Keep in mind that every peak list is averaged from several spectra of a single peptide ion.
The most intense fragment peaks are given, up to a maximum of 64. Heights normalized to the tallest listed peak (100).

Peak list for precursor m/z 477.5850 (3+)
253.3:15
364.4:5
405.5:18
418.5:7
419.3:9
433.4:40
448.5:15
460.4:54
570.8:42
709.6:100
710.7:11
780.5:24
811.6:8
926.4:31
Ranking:
#1 [+144.1021]-FEDENFTLK[+144.1021] 0.90
Calculated monoisotopic mass: 1429.7333 Da | Intensity explained: 16% | Protein: Peptidyl-prolyl cis-trans isomerase CYP20-3, chloroplastic (CYP20-3, P34791)
Peaks accounted for:
253.3 y3++
448.5 y6++
926.4 b6

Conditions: The sample under study is from Arabidopsis thaliana. Fragmentation mode: CID. Expect fragment mass errors of up to 0.5 m/z.